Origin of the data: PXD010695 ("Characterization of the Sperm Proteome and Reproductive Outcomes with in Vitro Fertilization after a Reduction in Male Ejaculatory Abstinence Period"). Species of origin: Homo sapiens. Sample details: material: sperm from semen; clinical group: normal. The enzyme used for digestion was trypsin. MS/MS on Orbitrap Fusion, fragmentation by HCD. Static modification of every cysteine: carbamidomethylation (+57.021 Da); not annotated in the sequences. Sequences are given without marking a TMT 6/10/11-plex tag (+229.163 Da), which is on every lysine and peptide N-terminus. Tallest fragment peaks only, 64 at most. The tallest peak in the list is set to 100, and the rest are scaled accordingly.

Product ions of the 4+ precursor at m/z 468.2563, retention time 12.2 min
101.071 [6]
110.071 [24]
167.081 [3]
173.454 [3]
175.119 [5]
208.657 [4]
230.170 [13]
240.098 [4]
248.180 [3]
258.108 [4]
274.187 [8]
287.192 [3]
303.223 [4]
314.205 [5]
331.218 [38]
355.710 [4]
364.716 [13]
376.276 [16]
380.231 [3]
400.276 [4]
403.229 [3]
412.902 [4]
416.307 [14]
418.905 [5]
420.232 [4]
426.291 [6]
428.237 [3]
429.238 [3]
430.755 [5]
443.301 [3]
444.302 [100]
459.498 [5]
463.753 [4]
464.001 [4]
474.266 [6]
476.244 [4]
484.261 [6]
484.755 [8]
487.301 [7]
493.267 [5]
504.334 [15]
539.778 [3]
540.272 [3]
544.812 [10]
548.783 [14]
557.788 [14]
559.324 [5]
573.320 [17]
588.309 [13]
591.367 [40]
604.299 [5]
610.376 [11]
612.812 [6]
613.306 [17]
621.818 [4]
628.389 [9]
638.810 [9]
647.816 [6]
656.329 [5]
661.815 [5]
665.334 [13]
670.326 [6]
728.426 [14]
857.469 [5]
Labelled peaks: none made
Likeliest peptide: unassigned